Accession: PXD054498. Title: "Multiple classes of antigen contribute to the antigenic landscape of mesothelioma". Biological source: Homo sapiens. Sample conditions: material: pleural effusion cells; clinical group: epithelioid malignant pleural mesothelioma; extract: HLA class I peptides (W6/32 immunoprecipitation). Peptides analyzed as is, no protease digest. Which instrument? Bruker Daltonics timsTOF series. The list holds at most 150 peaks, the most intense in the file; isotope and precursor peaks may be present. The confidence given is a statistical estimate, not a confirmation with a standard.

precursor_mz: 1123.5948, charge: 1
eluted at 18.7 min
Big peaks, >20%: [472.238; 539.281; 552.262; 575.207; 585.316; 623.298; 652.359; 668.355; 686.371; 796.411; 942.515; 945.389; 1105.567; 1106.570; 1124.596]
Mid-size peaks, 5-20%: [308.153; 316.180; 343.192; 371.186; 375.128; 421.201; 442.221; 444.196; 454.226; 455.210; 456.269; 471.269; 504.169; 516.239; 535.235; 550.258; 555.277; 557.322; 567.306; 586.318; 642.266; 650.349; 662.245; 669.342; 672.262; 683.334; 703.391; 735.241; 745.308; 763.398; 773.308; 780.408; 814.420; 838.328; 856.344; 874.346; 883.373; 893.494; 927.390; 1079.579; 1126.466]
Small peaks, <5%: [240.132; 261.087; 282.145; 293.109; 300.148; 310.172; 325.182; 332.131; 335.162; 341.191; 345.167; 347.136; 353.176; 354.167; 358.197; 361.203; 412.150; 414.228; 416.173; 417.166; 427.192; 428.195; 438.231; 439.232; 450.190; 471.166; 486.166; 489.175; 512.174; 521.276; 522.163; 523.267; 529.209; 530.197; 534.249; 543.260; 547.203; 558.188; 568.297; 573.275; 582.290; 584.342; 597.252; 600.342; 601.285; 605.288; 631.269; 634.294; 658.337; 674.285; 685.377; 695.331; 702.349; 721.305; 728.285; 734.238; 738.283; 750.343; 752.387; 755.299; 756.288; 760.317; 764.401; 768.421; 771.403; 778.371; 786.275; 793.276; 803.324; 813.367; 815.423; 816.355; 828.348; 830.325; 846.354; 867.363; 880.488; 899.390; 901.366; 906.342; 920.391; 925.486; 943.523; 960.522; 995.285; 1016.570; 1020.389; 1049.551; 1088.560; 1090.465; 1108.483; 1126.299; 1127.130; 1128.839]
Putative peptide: ETIQITQKY
Confidence in the match: secure, 99%
Not ruled out: none found
Theoretical neutral mass: 1122.5921 Da; Precursor mass error: -4.1 ppm; Intensity explained: 39%; Bond coverage: 7 of 8; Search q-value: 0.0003; Protein match: Vacuolar protein sorting-associated protein 8 homolog (VPS8, Q8N3P4); Species: Homo sapiens
Annotated peaks: p-H2O (1105.567), y4 (539.281), b4 (472.238), y5 (652.359), b6-H2O (668.355), b5 (585.316), b6 (686.371), p-H2O iso1 (1106.570), b7-H2O (796.411), b8 (942.515), b7 (814.420), y6 (780.408), y7 (893.494), a5 (557.322), b4-H2O (454.226), b5 iso1 (586.318), y6-NH3 (763.398), b5-H2O (567.306), int(TIQ) (343.192), int(TIQI) (456.269), a3 (316.180), b4-NH3 (455.210), b6-NH3 (669.342), y3 (438.231), int(TIQ-H2O) (325.182), y2 (310.172), b7 iso1 (815.423), y6-NH3 iso1 (764.401), b8 iso1 (943.523), y3 iso1 (439.232), b5-NH3 (568.297), y4-H2O (521.276), b8-NH3 (925.486)